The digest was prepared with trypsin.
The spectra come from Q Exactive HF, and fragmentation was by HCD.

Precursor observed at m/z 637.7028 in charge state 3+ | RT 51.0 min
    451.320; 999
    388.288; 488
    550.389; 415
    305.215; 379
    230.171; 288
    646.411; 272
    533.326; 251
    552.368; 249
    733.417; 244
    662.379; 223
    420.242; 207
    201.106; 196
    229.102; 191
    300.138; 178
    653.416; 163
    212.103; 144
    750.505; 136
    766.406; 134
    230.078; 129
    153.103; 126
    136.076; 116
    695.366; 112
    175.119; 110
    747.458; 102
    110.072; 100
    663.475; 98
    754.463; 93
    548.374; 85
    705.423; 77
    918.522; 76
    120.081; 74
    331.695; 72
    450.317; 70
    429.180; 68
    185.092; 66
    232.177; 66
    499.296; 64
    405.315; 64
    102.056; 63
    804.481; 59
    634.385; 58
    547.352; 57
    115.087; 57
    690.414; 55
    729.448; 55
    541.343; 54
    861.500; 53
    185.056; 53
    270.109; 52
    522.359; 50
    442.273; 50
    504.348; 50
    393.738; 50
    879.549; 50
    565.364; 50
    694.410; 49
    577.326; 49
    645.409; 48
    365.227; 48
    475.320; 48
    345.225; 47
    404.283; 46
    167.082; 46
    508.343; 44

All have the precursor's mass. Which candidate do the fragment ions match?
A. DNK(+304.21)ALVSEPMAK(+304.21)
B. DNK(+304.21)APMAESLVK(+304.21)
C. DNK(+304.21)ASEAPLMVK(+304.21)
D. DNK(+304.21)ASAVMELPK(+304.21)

Result: B, DNK(+304.21)APMAESLVK(+304.21).

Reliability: very high
Peak identities:
102.056  imm. E
230.078  b(2)
300.138  int(APM)
305.215  intact tag
331.695  b(3)++
429.180  int(PMAE)
451.320  y(1)
550.389  y(2)
634.385  a(3)
662.379  b(3)
663.475  y(3)
705.423  a(4)
733.417  b(4)
750.505  y(4)
879.549  y(5)